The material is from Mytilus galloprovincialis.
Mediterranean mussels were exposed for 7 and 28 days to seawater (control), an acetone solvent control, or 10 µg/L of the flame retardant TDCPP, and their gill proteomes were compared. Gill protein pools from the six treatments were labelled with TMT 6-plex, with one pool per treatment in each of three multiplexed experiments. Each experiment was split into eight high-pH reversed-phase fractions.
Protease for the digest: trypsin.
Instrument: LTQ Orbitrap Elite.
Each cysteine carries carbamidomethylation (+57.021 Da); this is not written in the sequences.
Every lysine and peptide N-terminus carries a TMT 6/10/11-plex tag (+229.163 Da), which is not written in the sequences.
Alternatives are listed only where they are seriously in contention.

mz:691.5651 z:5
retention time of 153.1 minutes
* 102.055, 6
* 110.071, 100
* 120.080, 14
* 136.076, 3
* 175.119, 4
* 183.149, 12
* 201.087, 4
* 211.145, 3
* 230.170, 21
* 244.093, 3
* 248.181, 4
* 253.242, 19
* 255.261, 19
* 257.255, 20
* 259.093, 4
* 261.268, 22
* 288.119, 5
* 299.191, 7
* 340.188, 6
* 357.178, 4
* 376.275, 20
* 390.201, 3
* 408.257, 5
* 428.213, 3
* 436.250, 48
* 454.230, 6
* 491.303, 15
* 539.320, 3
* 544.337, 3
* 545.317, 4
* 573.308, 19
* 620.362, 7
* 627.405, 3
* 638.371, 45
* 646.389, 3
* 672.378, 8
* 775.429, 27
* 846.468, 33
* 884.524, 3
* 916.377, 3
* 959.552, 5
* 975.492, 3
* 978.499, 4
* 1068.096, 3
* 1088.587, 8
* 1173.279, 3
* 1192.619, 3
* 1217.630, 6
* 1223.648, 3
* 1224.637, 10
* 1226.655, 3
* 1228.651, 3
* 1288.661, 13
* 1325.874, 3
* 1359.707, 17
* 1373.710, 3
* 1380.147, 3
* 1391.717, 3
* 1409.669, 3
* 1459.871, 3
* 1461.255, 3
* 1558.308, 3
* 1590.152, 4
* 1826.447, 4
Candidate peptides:
1. S[Dehydrated]HHVAFSAELTHPIENIAAEEIAHFDK	very likely, 90%
Chemical formula: C151[13C]8H239N39[15N]2O45 | Calculated mass: 3452.7883 Da | Matched intensity: 74% | Bond coverage: 15 of 26 | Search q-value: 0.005 | Measured neutral mass: 3452.789 Da | Order not fixed by the main ion series: A5-T11, H12-I17
Marked peaks:
376.275 y1
491.303 y2
638.371 y3
775.429 y4
846.468 y5
959.552 y6
1088.587 y7
1217.630 y8
1288.661 y9
1359.707 y10
299.191 b1
436.250 b2
573.308 b3
672.378 b4
1391.717 b11
620.362 y3-H2O
1373.710 b11-H2O
408.257 a2
545.317 a3
183.149 internal PI-CO
201.087 internal AE
211.145 internal PI
244.093 internal EN
259.093 internal EE
288.119 internal SAE
340.188 internal PIE
357.178 internal IEN
428.213 internal ENIA
454.230 internal PIEN
102.055 Imm-E
110.071 Imm-H
120.080 Imm-F
230.170 whole tag